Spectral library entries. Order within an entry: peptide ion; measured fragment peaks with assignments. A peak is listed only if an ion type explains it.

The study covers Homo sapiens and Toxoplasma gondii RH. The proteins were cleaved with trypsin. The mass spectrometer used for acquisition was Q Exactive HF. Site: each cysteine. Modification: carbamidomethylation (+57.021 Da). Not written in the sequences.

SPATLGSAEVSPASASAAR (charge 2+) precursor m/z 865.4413
m=175.119 h=16 y1
m=185.092 h=10 b2
m=256.130 h=18 b3
m=339.167 h=46 b4-H2O
m=357.177 h=35 b4
m=442.266 h=11 a5
m=452.252 h=27 b5-H2O
m=470.262 h=11 b5
m=509.274 h=19 b6-H2O
m=596.304 h=14 b7-H2O
m=667.342 h=14 b8-H2O
m=713.354 h=13 y8-NH3
m=730.386 h=135 y8
m=817.417 h=271 y9
m=916.487 h=235 y10
m=1027.509 h=28 y11-H2O
m=1045.528 h=299 y11
m=1116.566 h=278 y12
m=1203.596 h=289 y13
m=1242.605 h=84 y14-H2O
m=1260.621 h=999 y14
m=1373.706 h=309 y15
m=1474.755 h=140 y16
Match confidence: firm